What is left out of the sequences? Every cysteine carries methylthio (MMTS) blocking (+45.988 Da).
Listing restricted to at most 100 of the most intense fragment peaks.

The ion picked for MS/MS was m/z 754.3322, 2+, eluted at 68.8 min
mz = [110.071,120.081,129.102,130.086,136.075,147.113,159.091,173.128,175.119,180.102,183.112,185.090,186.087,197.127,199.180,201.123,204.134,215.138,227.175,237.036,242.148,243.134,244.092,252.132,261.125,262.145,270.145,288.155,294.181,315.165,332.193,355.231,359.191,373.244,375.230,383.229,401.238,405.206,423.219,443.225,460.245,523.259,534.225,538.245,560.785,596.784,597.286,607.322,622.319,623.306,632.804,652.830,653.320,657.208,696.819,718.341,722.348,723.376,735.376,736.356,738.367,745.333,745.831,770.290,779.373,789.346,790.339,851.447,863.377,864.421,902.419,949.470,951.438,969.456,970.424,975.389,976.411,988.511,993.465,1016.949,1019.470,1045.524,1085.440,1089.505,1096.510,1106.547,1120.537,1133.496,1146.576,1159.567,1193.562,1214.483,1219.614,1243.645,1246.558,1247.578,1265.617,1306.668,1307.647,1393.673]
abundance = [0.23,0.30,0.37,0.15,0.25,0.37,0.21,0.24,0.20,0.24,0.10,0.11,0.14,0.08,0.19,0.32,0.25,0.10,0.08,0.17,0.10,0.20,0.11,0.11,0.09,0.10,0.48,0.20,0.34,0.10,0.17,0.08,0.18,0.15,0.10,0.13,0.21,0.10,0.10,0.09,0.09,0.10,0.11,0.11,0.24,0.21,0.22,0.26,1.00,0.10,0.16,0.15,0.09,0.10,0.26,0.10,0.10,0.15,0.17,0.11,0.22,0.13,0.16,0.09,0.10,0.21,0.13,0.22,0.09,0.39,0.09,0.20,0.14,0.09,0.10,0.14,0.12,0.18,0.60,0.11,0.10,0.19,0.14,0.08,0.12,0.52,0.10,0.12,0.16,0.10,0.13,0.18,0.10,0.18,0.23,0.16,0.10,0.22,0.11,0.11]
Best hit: DCPTGHLTVDEFK [0.99]
PTMs: only the fixed ones | Molecular formula: C64H98N16O22S2 | Monoisotopic mass: 1506.6483 Da | Precursor mass error: +1.0 ppm | Cleavages seen: 11 of 12 | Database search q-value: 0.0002 | From protein: Hippocalcin-like protein 1 (Hpcal1, P62749) | Position in protein: 37-49 | Observed mass: 1506.650 Da | Order not fixed by the main ion series: T8-V9
Matched peaks:
ion	m/z
y1	147.113
y2	294.181
y3	423.219
y4	538.245
y6	738.367
y7	851.447
y8	988.511
y9	1045.524
y10	1146.576
y11	1243.645
y11^2	622.319
y12^2	696.819
b6	657.208
b7	770.290
b10	1085.440
b11	1214.483
y1-H2O	129.102
y1-NH3	130.086
a2	237.036
prec-H2O^2	745.333
internal-PTGHLT	607.322
imm H	110.071
imm F	120.081
prec-H2O^2+i	745.831

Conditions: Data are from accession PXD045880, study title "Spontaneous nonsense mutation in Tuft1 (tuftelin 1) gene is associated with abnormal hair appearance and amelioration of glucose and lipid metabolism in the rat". Sample organism: Rattus norvegicus. The study asks how a spontaneous nonsense mutation in the Tuft1 gene, found in the BXH6 recombinant inbred rat strain, affects glucose and lipid metabolism. Liver proteomes of four wild-type and four Tuft1 mutant BXH6 rats were compared by label-free DDA proteomics. Recorded for this sample: strain: BXH6 recombinant inbred; material: liver; genotype: Tuft1 nonsense mutant. The digest was prepared with trypsin. Instrument used: Orbitrap Exploris 480. Fragmentation used: HCD.